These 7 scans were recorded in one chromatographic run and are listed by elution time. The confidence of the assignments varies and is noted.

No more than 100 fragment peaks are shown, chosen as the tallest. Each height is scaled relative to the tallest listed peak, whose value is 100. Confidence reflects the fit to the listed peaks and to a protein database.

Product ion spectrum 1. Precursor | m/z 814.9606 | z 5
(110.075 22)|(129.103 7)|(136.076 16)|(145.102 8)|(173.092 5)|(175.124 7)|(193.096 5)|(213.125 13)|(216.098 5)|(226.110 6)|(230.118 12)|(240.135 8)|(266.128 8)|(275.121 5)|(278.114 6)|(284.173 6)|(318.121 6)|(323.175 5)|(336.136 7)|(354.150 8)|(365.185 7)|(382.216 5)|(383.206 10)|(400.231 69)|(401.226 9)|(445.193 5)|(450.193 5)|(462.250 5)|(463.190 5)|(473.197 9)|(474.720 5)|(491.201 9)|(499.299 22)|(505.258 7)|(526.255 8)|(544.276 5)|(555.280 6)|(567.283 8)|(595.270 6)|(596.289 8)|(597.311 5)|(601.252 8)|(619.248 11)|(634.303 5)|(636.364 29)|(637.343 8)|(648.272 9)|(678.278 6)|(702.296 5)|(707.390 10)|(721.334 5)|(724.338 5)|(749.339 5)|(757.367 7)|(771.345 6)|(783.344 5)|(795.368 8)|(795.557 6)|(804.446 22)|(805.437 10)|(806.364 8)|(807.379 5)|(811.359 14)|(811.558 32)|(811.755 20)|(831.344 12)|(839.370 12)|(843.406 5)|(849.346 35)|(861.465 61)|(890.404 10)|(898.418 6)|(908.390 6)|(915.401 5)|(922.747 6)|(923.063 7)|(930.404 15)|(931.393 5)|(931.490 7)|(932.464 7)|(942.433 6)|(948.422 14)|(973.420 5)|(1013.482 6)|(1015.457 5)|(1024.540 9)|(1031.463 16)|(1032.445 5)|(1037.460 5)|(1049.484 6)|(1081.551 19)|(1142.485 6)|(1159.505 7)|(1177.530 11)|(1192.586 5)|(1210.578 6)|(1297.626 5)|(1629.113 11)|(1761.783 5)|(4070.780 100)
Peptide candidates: {"ESHHQTEVTQKPVFDHQDS(ph)FSNDSEGYGPAHVPQR": "80%", "ESHHQTEVTQKPVFDHQDSFS(ph)NDSEGYGPAHVPQR": "15%"}
Localization is not certain.
Identified fragments, assuming the first: y3 at 400.231, y4 at 499.299, y5 at 636.364, y6 at 707.390, y7 at 804.446, y8 at 861.465, y9 at 1024.540, y10 at 1081.551, y11 at 1210.578, y12 at 1297.626, y15^2 at 807.379, b4 at 491.201, b5 at 619.248, b7 at 849.346, b8 at 948.422, b8^2 at 474.720, b9 at 1049.484, b10 at 1177.530, b16^3 at 634.303, y3-17 at 383.206, y11-18 at 1192.586, y17-98^2 at 915.401, b3-18 at 336.136, b4-18 at 473.197, b5-18 at 601.252, b6-18 at 702.296, b7-18 at 831.344, b8-18 at 930.404, b8-17 at 931.393, b9-18 at 1031.463, b9-17 at 1032.445, b10-18 at 1159.505, b16-17^2 at 942.433, precursor-98^5 at 795.368, precursor-18^5 at 811.359, precursor-17^5 at 811.558, precursor at 4070.780, internal GYG at 278.114, internal HVPQ at 462.250, internal PVFDHQ at 724.338, Y immonium at 136.076, precursor-17^5 iso1 at 811.755

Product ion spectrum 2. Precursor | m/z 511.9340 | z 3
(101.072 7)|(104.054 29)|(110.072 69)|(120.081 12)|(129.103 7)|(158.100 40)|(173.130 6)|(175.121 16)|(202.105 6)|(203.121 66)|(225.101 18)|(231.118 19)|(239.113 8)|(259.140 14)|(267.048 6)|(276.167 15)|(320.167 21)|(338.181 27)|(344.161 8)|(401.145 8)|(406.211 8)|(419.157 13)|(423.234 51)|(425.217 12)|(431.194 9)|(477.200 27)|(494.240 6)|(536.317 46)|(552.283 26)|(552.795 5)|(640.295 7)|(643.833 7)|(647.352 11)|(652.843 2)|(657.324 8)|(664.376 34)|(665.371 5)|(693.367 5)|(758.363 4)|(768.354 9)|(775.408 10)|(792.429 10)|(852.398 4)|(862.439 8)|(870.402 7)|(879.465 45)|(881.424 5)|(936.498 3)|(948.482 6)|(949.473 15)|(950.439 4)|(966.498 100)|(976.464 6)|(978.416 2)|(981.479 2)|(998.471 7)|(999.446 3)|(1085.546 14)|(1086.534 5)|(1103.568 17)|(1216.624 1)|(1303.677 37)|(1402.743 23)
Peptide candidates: {"MVSIHSSQQIFTR": "99%"}
Identified fragments: y1 at 175.121, y2 at 276.167, y3 at 423.234, y4 at 536.317, y5 at 664.376, y6 at 792.429, y7 at 879.465, y8 at 966.498, y9 at 1103.568, y9^2 at 552.283, y10 at 1216.624, y11 at 1303.677, y12 at 1402.743, b2 at 231.118, b8 at 870.402, b9 at 998.471, y2-17 at 259.140, y3-17 at 406.211, y5-17 at 647.352, y6-17 at 775.408, y7-17 at 862.439, y8-18 at 948.482, y8-17 at 949.473, y9-18 at 1085.546, y9-17 at 1086.534, y11-17^2 at 643.833, y12-17^2 at 693.367, b8-18 at 852.398, a2 at 203.121, internal SIH at 338.181, internal SIHS at 425.217, Q immonium at 101.072, M immonium at 104.054, H immonium at 110.072, F immonium at 120.081

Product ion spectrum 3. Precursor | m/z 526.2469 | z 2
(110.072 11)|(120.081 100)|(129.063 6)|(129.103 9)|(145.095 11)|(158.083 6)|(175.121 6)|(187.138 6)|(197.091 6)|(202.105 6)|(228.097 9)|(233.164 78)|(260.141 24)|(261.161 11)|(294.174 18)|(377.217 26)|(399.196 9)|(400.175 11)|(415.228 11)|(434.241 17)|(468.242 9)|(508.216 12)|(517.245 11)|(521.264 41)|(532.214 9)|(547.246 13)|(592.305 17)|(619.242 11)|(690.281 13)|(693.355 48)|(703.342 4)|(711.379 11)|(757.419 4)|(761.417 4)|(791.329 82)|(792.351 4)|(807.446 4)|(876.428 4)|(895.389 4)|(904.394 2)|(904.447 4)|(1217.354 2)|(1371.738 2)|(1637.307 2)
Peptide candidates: {"FLTASGT(ph)FK": "99%"}
Identified fragments: y4 at 532.214, y5 at 619.242, y6 at 690.281, y7 at 791.329, b2 at 261.161, y3-98 at 377.217, y4-98 at 434.241, y5-98 at 521.264, y6-98 at 592.305, y7-98 at 693.355, b4-18 at 415.228, a2 at 233.164, precursor-18^2 at 517.245, F immonium at 120.081

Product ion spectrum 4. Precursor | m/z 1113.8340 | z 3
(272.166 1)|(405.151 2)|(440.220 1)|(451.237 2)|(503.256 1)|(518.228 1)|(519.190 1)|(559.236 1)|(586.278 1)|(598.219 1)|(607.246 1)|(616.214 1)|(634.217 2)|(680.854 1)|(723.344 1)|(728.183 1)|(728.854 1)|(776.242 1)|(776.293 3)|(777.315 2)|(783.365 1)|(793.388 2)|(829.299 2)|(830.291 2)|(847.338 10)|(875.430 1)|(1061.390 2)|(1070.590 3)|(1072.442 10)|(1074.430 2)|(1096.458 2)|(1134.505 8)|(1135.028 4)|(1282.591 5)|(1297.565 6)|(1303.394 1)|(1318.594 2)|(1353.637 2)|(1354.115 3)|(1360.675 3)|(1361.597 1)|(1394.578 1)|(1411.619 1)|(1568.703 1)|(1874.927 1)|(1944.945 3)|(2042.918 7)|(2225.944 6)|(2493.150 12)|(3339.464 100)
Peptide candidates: {"AM(ox)DGQDAAAPQPGAPPHPSS(ph)PLTQQAM(ox)ELEGK": "70%", "AM(ox)DGQDAAAPQPGAPPHPS(ph)SPLTQQAM(ox)ELEGK": "20%"}
Localization is not certain.
Identified fragments, assuming the first: y7 at 793.388, y12 at 1360.675, y12^2 at 680.854, y18 at 2042.918, y21^2 at 1134.505, y23 at 2493.150, y24^2 at 1282.591, y26^2 at 1353.637, b5 at 519.190, b6 at 634.217, b8 at 776.293, b9 at 847.338, b11 at 1072.442, b14 at 1297.565, b15 at 1394.578, b30^2 at 1568.703, y18-98 at 1944.945, b6-18 at 616.214, b9-18 at 829.299, b9-17 at 830.291, precursor at 3339.464

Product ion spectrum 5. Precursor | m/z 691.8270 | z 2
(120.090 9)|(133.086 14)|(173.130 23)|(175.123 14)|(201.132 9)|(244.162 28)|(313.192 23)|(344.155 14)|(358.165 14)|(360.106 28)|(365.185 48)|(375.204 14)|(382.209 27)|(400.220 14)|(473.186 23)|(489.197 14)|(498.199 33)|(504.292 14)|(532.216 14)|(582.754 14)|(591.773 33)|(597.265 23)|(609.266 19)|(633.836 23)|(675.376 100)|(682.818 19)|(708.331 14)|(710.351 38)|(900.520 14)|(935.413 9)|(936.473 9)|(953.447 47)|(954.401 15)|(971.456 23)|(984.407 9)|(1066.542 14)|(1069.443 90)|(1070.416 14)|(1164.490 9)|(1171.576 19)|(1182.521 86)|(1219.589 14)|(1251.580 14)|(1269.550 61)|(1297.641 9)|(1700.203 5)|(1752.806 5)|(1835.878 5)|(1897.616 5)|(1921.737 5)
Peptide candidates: {"LSIDDELVSS(ph)PK": "95%"}
Identified fragments: y2 at 244.162, y4 at 498.199, y5 at 597.265, y6 at 710.351, y8 at 954.401, y9 at 1069.443, y10 at 1182.521, y10^2 at 591.773, y11 at 1269.550, y3-98 at 313.192, y4-98 at 400.220, y9-98 at 971.456, y10-18^2 at 582.754, y11-98 at 1171.576, a2 at 173.130, precursor-18^2 at 682.818, internal DDE at 360.106, internal IDDE at 473.186

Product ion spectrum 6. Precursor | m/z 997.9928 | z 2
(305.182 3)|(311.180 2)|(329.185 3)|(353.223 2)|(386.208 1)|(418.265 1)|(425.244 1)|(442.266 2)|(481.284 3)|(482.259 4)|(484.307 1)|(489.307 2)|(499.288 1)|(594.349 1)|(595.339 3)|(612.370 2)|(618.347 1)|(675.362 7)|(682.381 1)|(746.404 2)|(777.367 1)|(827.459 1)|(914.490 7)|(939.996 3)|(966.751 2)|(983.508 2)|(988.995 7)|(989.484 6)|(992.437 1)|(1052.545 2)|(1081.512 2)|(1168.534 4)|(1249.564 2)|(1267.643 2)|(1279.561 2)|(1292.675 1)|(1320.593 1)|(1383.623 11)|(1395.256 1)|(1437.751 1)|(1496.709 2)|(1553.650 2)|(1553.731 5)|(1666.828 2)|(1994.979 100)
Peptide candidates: {"QSLIGISQSS(ph)PAAGEALSAK": "95%", "QSLIGISQS(ph)SPAAGEALSAK": "5%"}
Localization is not certain.
Identified fragments, assuming the first: y3 at 305.182, y4 at 418.265, y5 at 489.307, y6 at 618.347, y7 at 675.362, y8 at 746.404, y12 at 1168.534, y14 at 1383.623, y15 at 1496.709, y16 at 1553.731, y16^2 at 777.367, y17 at 1666.828, b3 at 329.185, b4 at 442.266, b5 at 499.288, b6 at 612.370, b8 at 827.459, b9 at 914.490, b10 at 1081.512, b12 at 1249.564, b13 at 1320.593, y13-17 at 1279.561, b4-17 at 425.244, b5-18 at 481.284, b5-17 at 482.259, b6-18 at 594.349, b6-17 at 595.339, b7-17 at 682.381, b10-98 at 983.508, precursor-18^2 at 988.995, precursor-17^2 at 989.484, precursor at 1994.979

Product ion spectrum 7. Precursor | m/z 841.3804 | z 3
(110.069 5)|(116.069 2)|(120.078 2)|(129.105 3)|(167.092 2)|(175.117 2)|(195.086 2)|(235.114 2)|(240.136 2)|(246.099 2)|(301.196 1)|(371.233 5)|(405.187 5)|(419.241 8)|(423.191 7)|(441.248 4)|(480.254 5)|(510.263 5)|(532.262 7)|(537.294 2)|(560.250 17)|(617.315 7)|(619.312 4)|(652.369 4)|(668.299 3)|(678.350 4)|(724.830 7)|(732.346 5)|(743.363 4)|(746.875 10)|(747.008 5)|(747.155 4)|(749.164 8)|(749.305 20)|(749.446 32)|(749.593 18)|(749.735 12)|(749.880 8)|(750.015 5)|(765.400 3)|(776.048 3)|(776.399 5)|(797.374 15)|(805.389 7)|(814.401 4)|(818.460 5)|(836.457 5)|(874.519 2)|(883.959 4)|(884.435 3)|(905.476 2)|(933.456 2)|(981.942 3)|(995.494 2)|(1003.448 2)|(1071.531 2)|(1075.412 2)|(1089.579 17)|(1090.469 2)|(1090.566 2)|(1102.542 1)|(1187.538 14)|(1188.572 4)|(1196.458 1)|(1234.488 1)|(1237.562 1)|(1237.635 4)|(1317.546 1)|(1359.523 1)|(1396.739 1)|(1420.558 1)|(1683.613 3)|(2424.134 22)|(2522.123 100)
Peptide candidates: {"(ac)-AATHHPAS(ph)PTGGKPSS(ph)PSPPSPVR": "80%"}
Identified fragments: y1 at 175.117, y3 at 371.233, y6 at 652.369, y8 at 836.457, y9 at 1003.448, y10 at 1090.469, y11 at 1187.538, y16^2 at 814.401, y19^2 at 981.942, b4 at 423.191, b5 at 560.250, b13^2 at 668.299, y4-17 at 441.248, y8-18 at 818.460, y9-98 at 905.476, y11-98 at 1089.579, y16-98^2 at 765.400, y16-18^2 at 805.389, y18-98^2 at 884.435, b4-18 at 405.187, b8-98 at 797.374, b10-18 at 1075.412, b13-18 at 1317.546, b13-98^2 at 619.312, H immonium at 110.069

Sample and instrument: Protease: trypsin. The instrument in this experiment was TripleTOF 5600.